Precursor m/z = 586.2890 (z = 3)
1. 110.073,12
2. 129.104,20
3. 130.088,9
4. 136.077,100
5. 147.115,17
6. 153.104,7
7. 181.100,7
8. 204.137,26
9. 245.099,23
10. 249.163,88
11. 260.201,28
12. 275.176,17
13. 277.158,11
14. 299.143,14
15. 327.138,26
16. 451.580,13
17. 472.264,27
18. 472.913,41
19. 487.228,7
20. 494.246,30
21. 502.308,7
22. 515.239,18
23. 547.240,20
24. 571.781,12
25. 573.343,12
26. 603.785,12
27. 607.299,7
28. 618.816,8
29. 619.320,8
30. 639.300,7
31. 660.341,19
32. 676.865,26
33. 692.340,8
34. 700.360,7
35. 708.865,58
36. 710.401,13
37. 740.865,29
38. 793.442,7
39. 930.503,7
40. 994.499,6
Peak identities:
110.073 immonium H
129.104 y1-H2O
130.088 y1-NH3
136.077 immonium Y
147.115 y1
204.137 y2
245.099 int PM(ox)
249.163 a2
275.176 y3
277.158 b2
487.228 int PM(ox)IE
494.246 y13+++
502.308 y5
515.239 b8-H2O++
573.343 y6
618.816 y11++
619.320 y11++ 13C
660.341 y12-CH4SO++
692.340 y12++
708.865 y13-CH4SO++
710.401 y7
740.865 y13++
793.442 y8-CH4SO
930.503 y9-CH4SO
994.499 y9
First choice: LYPM(ox)IEHM(ox)HANLAGK - almost certain
Formula: C77H121N21O22S2; Matched intensity: 69%; Backbone bonds with an ion: 10 of 14; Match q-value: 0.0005; Source protein: Polyadenylate-binding protein (pAbp, P21187); Protein positions: 576-590; Species: Drosophila melanogaster; Measured neutral mass: 1755.845 Da

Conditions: The biological material was derived from Drosophila melanogaster. Recorded for this sample: strain: Schneider 2 (S2) cells; material: cultured cells; medium: Sf-900II serum-free medium. Digestion protease: trypsin.